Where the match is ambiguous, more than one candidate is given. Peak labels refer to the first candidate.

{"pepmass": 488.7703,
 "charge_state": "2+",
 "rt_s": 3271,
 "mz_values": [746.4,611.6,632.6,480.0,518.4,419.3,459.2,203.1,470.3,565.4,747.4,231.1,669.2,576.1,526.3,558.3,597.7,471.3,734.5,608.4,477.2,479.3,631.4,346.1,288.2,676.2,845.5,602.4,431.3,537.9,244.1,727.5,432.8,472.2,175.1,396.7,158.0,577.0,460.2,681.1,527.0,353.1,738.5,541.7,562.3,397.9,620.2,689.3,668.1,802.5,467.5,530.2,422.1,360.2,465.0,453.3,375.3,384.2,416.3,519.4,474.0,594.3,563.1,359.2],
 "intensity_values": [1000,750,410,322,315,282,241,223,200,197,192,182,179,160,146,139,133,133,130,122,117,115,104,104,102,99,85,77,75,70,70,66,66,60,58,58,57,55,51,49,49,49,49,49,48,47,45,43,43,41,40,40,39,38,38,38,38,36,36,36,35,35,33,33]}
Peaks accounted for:
- y1, 175.1
- a2, 203.1
- b2, 231.1
- y2, 288.2
- b3, 346.1
- y3, 419.3
- a4, 431.3
- b4, 459.2
- b4 iso1, 460.2
- prec-H2O(2+), 480.0
- y4, 518.4
- y4 iso1, 519.4
- b5, 558.3
- y5, 631.4
- b6, 689.3
- y6, 746.4
- y6 iso1, 747.4
- b7, 802.5
- y7, 845.5
Interpretation: MVDLVMIR - near certain
PTMs: none
Monoisotopic mass: 975.5245 Da
Precursor error: +1.5 ppm
Explained intensity: 45%
Observed mass: 975.526 Da
Order taken from the database: none

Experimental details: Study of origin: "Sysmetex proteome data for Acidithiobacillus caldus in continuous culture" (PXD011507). This one is from Acidithiobacillus caldus. The sample: strain: DSM 8584; genome: GCF_000175575.2; setting: axenic continuous culture, 38 °C; medium: Mackintosh basal salt medium with 5 mM potassium tetrathionate, pH 2.0. The digestion used trypsin. Peptides were fragmented with CID and the spectra were recorded on LTQ Orbitrap Elite. MS2 resolution: low (0.5 m/z tolerance).